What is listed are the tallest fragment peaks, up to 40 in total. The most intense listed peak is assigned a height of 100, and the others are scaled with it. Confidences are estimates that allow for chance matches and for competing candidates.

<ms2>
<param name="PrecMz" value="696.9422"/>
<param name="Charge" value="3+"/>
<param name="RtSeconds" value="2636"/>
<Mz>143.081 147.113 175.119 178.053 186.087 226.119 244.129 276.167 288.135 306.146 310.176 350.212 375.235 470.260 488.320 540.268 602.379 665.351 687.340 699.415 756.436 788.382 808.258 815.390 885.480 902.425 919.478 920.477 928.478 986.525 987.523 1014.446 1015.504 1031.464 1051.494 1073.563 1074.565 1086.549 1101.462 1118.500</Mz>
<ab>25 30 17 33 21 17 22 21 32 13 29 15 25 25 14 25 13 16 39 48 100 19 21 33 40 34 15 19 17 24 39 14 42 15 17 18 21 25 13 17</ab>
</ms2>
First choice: GQEM[Oxidation]C[Carbamidomethyl]ADYSENTFTEYK [near certain]
PTMs: oxidation on M4 and carbamidomethylation on C5 | Elemental formula: C87H125N21O35S2 | Monoisotopic mass: 2087.8088 Da | Error: -1.9 ppm | Bond coverage: 10 of 16 | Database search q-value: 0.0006 | Source protein: Vitamin D-binding protein (Gc, P21614) | Taxon: Mus musculus | Observed mass: 2087.805 Da
Matched peaks:
147.113 y1
186.087 b2
310.176 y2
540.268 y4
687.340 y5
788.382 y6
808.258 b7
902.425 y7
1014.446 y8-NH3
1031.464 y8
1118.500 y9

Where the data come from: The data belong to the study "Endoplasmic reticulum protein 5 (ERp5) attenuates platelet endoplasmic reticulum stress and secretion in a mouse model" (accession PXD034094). The sample material stems from Mus musculus. Recorded for this sample: genotype: wild type; material: platelet releasate; treatment: thrombin 0.5 U/ml; time: 5 min; sex: male. Digestion protease: trypsin. Tandem mass spectra were obtained on Q Exactive HF by means of HCD fragmentation.